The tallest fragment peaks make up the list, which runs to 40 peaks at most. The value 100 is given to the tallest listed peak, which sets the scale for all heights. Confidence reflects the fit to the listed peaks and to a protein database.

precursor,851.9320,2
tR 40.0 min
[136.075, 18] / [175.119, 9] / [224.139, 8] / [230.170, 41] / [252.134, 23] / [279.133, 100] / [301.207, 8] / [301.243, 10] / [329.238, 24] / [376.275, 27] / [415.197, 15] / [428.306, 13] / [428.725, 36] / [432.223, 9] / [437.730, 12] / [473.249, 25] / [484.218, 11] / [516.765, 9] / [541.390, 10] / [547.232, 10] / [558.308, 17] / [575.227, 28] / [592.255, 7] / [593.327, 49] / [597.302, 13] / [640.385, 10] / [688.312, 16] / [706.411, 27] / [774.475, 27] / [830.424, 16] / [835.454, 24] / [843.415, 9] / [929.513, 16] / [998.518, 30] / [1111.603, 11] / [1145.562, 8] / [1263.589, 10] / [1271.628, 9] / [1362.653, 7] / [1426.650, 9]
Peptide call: [TMT6plex]-VNDYGFIETPYR
Probability: 0.90
Chemical formula: C76[13C]4H116N17[15N]O23 | Explained intensity: 18% | Bonds covered: 3 of 11 | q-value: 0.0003 | Protein: DNA-directed RNA polymerase subunit beta (rpoB, A0ABX6NLD5) | Location: 580-591 | Taxon: Oceanidesulfovibrio marinus | Order not shown by the fragments: N2-D3, Y4-Y11
Matched peaks: intact tag 230.170; b1 329.238; imm Y 136.075; b3 558.308; a1 301.243; y1 175.119; precursor-NH3^2+ 843.415; y9 1145.562

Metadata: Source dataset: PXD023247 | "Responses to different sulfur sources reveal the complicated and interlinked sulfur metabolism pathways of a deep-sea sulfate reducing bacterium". Sample organism: Oceanidesulfovibrio marinus. Experimental condition: run type: fraction series; strain: CS1; material: cells. Protease for the digest: trypsin. Peptides were fragmented with HCD and the spectra were recorded on Q Exactive Plus.